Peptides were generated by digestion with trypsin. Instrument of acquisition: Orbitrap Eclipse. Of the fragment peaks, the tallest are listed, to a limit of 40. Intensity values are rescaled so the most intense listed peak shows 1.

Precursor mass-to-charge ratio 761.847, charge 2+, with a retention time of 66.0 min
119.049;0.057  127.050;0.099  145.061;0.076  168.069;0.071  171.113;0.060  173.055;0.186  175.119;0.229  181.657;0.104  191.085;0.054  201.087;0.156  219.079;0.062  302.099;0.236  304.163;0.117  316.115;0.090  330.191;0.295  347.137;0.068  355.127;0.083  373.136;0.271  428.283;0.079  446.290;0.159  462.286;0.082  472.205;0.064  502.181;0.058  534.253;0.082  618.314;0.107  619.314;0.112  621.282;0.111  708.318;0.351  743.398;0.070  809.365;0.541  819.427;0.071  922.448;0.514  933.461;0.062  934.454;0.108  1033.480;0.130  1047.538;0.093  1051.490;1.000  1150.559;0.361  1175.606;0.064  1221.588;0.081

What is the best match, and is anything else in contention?
GDEAVELTSSTEER
How sure: 99%

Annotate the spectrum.
1051.490 -> y9+, 809.365 -> y7+, 922.448 -> y8+, 1150.559 -> y10+, 708.318 -> y6+, 373.136 -> b4+, 302.099 -> b3+, 175.119 -> y1+, 173.055 -> b2+, 201.087 -> int. EA, 1033.480 -> y9-H2O+, 304.163 -> y2+, 621.282 -> y5+, 316.115 -> int. DEA, 355.127 -> b4-H2O+, 534.253 -> y4+, 1221.588 -> y11+, 145.061 -> a2+, 472.205 -> b5+, 171.113 -> int. AV

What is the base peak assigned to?
Assignment for m/z 1051.490: y9+, i.e. the last 9 residues (ELTSSTEER), charge 1+.

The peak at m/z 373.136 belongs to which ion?
Ion b4+ is the peak at m/z 373.136: the first 4 residues (GDEA), charge 1+.